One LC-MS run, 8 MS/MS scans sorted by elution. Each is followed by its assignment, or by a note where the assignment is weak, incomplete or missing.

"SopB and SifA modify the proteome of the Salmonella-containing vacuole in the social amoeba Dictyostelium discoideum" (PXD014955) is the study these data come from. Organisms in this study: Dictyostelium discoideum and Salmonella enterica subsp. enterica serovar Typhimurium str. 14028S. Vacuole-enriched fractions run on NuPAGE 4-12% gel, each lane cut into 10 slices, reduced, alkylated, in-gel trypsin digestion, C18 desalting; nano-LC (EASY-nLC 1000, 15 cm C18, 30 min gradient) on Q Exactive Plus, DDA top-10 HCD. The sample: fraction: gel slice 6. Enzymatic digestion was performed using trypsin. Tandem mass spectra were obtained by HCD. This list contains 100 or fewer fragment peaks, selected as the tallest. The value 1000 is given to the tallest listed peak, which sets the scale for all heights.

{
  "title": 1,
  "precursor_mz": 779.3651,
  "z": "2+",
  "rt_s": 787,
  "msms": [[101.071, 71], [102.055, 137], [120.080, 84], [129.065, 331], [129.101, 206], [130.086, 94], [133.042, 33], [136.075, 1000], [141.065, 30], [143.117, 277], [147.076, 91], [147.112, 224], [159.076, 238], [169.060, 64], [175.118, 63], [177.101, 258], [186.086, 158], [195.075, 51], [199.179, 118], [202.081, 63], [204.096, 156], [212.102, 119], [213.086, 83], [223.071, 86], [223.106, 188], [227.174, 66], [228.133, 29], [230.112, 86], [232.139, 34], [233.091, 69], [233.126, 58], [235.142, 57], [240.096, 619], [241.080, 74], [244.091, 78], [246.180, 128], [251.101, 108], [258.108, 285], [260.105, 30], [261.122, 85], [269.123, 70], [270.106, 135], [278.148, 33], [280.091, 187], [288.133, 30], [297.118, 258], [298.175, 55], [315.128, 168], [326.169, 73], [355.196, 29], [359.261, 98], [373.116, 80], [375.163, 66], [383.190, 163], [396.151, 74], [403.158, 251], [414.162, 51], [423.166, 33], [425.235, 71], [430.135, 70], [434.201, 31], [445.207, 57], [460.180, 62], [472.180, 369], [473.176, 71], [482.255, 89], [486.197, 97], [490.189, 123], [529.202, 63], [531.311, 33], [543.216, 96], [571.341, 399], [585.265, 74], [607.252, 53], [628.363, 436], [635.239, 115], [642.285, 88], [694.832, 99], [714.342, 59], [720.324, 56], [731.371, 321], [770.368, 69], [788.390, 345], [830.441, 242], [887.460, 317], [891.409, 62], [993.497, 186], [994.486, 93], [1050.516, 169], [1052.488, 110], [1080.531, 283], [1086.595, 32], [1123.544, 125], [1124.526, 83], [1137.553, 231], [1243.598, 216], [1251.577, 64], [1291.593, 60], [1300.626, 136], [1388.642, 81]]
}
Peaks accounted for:
147.112  y1
246.180  y2
359.261  y3
531.311  y4
628.363  y5
788.390  y6
887.460  y7
1050.516  y8
1137.553  y9
1300.626  y10
258.108  b2
129.101  y1-H2O
130.086  y1-NH3
240.096  b2-H2O
241.080  b2-NH3
403.158  b3-H2O
490.189  b4-H2O
102.055  a1
230.112  a2
383.190  PD[Carbamidomethyl]I internal
396.151  YSY-H2O internal
414.162  YSY internal
423.166  YVC[Carbamidomethyl] internal
430.135  C[Carbamidomethyl]PD[Carbamidomethyl] internal
482.255  PD[Carbamidomethyl]IV internal
529.202  VC[Carbamidomethyl]PD[Carbamidomethyl] internal
543.216  C[Carbamidomethyl]PD[Carbamidomethyl]I internal
101.071  Imm-Q
133.042  Imm-C(cam)
136.075  Imm-Y
Proposed peptide: EQYSYVC[Carbamidomethyl]PD[Carbamidomethyl]IVK
Confidence: 0.85
Other possibilities: something else (confidence 0.15)
Theoretical neutral mass: 1556.7181 Da; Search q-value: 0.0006; Source protein: Actin-related protein 3 (arpC, P42528)

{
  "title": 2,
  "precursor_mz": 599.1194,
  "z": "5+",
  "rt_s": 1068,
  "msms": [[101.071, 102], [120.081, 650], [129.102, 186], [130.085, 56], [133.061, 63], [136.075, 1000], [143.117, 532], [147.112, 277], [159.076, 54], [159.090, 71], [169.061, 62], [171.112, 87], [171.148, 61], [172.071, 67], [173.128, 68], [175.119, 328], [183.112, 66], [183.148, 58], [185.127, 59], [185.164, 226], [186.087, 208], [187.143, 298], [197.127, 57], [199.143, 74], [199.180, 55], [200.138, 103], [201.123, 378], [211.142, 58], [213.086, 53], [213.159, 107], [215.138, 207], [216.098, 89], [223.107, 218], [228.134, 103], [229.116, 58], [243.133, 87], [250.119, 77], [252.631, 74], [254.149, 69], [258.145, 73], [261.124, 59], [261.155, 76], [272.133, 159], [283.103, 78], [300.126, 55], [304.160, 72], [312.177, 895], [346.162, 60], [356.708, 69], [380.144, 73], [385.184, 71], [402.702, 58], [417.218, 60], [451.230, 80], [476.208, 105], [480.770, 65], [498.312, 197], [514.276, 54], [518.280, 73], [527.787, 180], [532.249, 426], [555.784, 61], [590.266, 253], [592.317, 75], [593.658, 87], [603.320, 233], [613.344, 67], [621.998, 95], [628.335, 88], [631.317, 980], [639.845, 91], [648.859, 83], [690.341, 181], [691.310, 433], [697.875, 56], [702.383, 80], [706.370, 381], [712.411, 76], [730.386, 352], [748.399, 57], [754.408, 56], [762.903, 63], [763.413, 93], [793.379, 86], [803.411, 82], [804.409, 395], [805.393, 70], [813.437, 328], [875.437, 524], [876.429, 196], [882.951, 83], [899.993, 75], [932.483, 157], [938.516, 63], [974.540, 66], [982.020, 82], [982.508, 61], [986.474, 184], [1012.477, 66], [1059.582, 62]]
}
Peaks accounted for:
175.119  y1
312.177  y2
590.266  y4
691.310  y5
346.162  y5 2+
804.409  y6
402.702  y6 2+
875.437  y7
754.408  y19 3+
272.133  b2
532.249  b4
631.317  b5
730.386  b6
451.230  b8 2+
1012.477  b9-NH3
555.784  b10-H2O 2+
603.320  a5
748.399  p 4+
171.148  VV-CO internal
172.071  NG internal
183.148  PI-CO internal
185.127  LA internal
186.087  GQ internal
187.143  LT-CO internal
197.127  LT-H2O internal
199.143  VV internal
200.138  QV-CO internal
211.142  PI internal
215.138  LT internal
228.134  QV internal
261.124  PY internal
380.144  TYD internal
514.276  RPIM[Oxidation] internal
101.071  Imm-Q
136.075  Imm-Y
Proposed peptide: DRPYVVNGQVVVRPIM[Oxidation]YLALTYDHR isolated at M+1
Confidence: 0.99
Other possibilities: none
Theoretical neutral mass: 2989.5596 Da; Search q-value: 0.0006; Source protein: Dihydrolipoyllysine-residue succinyltransferase component of 2-oxoglutarate dehydrogenase complex, mitochondrial (odhB, Q869Y7)

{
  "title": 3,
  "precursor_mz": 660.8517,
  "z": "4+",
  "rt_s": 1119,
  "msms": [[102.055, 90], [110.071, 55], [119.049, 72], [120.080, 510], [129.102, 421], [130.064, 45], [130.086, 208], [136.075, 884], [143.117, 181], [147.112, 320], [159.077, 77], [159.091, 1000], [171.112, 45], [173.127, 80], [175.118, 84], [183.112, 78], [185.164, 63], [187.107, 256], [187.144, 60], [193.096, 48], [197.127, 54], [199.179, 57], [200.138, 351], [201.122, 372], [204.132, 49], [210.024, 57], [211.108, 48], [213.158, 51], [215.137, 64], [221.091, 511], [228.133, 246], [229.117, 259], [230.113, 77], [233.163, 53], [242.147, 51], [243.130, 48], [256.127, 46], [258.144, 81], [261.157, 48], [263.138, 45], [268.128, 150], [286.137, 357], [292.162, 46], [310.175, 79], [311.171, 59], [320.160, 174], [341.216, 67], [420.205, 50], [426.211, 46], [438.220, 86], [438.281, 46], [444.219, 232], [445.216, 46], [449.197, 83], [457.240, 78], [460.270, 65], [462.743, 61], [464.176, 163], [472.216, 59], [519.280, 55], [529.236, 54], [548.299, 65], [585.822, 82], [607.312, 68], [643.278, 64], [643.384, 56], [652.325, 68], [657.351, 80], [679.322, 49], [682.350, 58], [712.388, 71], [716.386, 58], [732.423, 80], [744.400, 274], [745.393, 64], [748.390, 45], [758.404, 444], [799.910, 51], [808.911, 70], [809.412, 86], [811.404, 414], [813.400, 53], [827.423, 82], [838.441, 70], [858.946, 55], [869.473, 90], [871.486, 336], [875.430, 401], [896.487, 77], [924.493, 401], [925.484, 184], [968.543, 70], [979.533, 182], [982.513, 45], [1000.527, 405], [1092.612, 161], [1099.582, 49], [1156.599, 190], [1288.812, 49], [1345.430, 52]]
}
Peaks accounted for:
147.112  y1
548.299  y5
732.423  y7
869.473  y8
968.543  y9
585.822  y11 2+
744.400  y14 2+
808.911  y15 2+
716.386  y20 3+
607.312  b5
811.404  b7
924.493  b8
462.743  b8 2+
129.102  y1-H2O
130.086  y1-NH3
258.144  y2-NH3
643.384  y6-H2O
799.910  y15-H2O 2+
827.423  b15-H2O 2+
199.179  a2
896.487  a8
268.128  VEG-H2O internal
286.137  VEG internal
102.055  Imm-E
110.071  Imm-H
120.080  Imm-F
809.412  y15 2+ iso1
Proposed peptide: IIHENFGIVEGLM[Oxidation]TTVHAITATQK isolated at M+1
Confidence: 0.99
Other possibilities: none
Theoretical neutral mass: 2638.3789 Da; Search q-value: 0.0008; Source protein: Glyceraldehyde-3-phosphate dehydrogenase (gpdA, Q94469)

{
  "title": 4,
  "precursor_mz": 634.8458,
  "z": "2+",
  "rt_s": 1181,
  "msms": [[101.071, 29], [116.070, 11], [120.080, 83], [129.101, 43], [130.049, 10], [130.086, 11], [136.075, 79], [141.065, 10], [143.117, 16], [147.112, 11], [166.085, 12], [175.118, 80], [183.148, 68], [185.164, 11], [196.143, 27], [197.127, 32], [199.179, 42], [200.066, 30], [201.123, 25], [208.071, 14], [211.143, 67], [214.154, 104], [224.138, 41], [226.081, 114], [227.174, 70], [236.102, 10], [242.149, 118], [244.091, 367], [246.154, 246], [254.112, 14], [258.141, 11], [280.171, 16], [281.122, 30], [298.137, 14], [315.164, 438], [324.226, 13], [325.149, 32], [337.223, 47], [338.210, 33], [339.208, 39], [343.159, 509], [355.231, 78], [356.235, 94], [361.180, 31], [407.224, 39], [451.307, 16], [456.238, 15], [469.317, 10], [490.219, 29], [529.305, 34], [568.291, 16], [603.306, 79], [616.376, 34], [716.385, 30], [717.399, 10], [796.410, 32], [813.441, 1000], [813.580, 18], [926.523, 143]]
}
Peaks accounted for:
175.118  y1
246.154  y2
361.180  y3
490.219  y4
603.306  y5
716.385  y6
813.441  y7
407.224  y7 2+
926.523  y8
130.049  b1
244.091  b2
343.159  b3
456.238  b4
796.410  y7-NH3
226.081  b2-H2O
325.149  b3-H2O
315.164  a3
183.148  IP-CO internal
199.179  II-CO internal
211.143  IP internal
227.174  II internal
324.226  IPI internal
568.291  PIIED internal
Proposed peptide: [Formyl]-TNVIPIIEDAR
Confidence: 0.85
Other possibilities: something else (confidence 0.15)
Theoretical neutral mass: 1267.6772 Da; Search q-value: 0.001; Source protein: rRNA 2'-O-methyltransferase fibrillarin (fbl, Q55CW0)

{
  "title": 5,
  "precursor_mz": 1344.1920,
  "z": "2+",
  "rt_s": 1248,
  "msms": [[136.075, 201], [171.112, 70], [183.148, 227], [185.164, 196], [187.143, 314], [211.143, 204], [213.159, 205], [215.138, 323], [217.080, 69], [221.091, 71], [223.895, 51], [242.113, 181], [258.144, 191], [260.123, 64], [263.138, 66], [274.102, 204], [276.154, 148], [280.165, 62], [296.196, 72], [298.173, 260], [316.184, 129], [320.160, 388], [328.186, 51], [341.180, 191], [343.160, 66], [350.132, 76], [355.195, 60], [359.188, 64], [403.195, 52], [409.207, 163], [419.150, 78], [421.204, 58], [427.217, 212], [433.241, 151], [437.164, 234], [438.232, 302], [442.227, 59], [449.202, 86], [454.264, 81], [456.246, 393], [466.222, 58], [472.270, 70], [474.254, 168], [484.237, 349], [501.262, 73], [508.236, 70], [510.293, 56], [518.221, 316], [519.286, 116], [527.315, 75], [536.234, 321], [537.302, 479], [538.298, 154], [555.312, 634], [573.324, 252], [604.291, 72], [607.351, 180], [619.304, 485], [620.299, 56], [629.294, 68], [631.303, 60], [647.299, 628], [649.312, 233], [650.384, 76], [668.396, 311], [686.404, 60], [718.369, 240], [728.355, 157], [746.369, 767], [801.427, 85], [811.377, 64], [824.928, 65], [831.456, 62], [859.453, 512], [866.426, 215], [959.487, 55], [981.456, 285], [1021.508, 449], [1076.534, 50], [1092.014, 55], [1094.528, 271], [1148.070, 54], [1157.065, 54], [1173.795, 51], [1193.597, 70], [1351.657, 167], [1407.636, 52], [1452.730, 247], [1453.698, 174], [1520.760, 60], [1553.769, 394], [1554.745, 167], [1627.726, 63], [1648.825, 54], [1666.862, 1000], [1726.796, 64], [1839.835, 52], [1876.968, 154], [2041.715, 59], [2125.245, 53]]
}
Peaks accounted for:
276.154  y3
811.377  y8
1021.508  y10
215.138  b2
316.184  b3
474.254  b5
573.324  b6
686.404  b7
801.427  b8
1553.769  b16
1666.862  b17
1876.968  b19
1157.065  b23 2+
258.144  y3-H2O
298.173  b3-H2O
355.195  b4-H2O
456.246  b5-H2O
555.312  b6-H2O
668.396  b7-H2O
1648.825  b17-H2O
824.928  b17-H2O 2+
1148.070  b23-H2O 2+
187.143  a2
242.113  TGT-H2O internal
260.123  TGT internal
274.102  SEG internal
320.160  GYV internal
328.186  VID internal
350.132  EGY internal
359.188  TGTV internal
427.217  PISE internal
433.241  GYVI internal
437.164  SEGY internal
449.202  EGYV internal
484.237  PISEG internal
647.299  PISEGY internal
136.075  Imm-Y
Proposed peptide: TLTGTVIDSGDGVTHVIPISEGYVIGS
Confidence: 0.90
Other possibilities: none
Theoretical neutral mass: 2686.3701 Da; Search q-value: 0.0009; Source protein: Actin-related protein 3 (arpC, P42528); Peptide ends: one end was not made by the enzyme

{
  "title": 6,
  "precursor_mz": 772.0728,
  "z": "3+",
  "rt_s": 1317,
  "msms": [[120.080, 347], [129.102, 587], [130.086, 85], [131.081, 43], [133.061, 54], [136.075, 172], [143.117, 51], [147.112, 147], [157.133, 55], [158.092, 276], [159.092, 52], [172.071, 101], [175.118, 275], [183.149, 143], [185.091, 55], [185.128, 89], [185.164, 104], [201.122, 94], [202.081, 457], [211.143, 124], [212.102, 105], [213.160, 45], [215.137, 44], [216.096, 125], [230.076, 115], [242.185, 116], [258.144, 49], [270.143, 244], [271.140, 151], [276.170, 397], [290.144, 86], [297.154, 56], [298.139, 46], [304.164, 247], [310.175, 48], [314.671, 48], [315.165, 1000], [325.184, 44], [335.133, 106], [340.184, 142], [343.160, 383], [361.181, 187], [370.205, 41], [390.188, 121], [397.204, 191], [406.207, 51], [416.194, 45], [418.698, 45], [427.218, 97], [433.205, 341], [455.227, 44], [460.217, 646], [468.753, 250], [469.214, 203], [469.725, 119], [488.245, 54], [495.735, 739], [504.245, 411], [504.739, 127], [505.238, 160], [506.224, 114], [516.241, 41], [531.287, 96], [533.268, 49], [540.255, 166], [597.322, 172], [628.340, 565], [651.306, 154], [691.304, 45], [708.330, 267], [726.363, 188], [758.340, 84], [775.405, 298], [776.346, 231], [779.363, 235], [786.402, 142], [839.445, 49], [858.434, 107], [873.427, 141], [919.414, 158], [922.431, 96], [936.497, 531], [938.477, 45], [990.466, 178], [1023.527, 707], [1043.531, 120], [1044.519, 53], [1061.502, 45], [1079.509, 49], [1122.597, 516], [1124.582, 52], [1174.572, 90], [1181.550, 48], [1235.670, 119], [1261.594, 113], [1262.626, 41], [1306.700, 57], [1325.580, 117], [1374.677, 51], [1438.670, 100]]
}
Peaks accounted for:
147.112  y1
310.175  y2
397.204  y3
597.322  y5
726.363  y6
839.445  y7
936.497  y8
468.753  y8 2+
1023.527  y9
1122.597  y10
1235.670  y11
304.164  b2
433.205  b3
504.245  b4
651.306  b5
708.330  b6
779.363  b7
1079.509  b11
130.086  y1-NH3
990.466  b10-H2O
1061.502  b11-H2O
1174.572  b12-H2O
129.102  a1
276.170  a2
340.184  PIE internal
427.218  SPIE internal
120.080  Imm-F
136.075  Imm-Y
Proposed peptide: [Carbamidomethyl]-VFEAFGAGTAAIVSPIESISYK
Confidence: 0.55
Other possibilities: something else (confidence 0.45)

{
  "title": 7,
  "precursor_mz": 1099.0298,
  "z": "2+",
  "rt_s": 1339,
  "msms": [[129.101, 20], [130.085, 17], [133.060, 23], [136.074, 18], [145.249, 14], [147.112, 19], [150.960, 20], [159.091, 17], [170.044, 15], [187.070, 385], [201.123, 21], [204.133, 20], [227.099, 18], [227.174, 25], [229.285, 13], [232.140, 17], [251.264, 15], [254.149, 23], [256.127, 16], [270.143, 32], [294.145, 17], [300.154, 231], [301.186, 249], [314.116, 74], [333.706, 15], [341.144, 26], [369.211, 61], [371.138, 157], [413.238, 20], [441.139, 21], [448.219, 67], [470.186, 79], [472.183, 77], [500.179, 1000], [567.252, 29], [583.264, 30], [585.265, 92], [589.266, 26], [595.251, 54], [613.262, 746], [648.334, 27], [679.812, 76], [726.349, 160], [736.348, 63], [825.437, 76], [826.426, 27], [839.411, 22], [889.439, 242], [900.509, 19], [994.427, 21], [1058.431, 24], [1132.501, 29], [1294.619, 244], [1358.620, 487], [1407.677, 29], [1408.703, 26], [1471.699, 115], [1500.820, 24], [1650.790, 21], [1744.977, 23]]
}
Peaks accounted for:
147.112  y1
204.133  y2
301.186  y3
448.219  y4
648.334  y6
889.439  y9
1358.620  y13
679.812  y13 2+
1471.699  y14
736.348  y14 2+
314.116  b3
371.138  b4
500.179  b5
613.262  b6
726.349  b7
129.101  y1-H2O
130.085  y1-NH3
825.437  y9-CH4SO
1294.619  y13-CH4SO
595.251  b6-H2O
472.183  a5
585.265  a6
187.070  GE internal
201.123  SI internal
227.099  PE internal
227.174  LI internal
300.154  LGE internal
341.144  PEN internal
413.238  LGEL internal
470.186  PENE internal
589.266  PGSSIM[Oxidation] internal
Proposed peptide: C[Pyro-carbamidomethyl]GLGELILPENEPGSSIM[Oxidation]PGK
Confidence: 0.70
Other possibilities: something else (confidence 0.30)

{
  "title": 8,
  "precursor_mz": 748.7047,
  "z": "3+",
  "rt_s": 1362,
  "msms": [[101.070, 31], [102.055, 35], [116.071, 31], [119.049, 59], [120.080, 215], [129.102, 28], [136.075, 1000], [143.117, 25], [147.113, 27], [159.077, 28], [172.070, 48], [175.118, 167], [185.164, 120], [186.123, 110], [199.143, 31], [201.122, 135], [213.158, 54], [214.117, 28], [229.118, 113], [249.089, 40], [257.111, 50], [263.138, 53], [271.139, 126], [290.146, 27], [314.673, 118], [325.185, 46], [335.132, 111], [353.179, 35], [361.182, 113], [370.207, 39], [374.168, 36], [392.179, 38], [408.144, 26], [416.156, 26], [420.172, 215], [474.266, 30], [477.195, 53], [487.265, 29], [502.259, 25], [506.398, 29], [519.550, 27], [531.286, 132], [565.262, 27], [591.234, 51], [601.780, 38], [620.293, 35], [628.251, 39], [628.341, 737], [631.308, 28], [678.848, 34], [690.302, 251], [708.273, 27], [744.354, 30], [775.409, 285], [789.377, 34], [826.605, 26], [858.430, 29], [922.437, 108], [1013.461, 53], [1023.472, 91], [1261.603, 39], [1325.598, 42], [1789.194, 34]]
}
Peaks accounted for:
175.118  y1
290.146  y2
361.182  y3
474.266  y4
531.286  y5
628.341  y6
314.673  y6 2+
775.409  y7
229.118  b2
392.179  b3
374.168  b3-H2O
201.122  a2
159.077  GT internal
185.164  VL-CO internal
186.123  NV-CO internal
199.143  VV internal
213.158  VL internal
214.117  NV internal
120.080  Imm-F
136.075  Imm-Y
Proposed peptide: DLYDNVVLSGGTTMFPGIADR isolated at M+3
Confidence: 0.90
Other possibilities: none
Theoretical neutral mass: 2240.0783 Da; Source protein: Actin-17 (act17, Q554S6)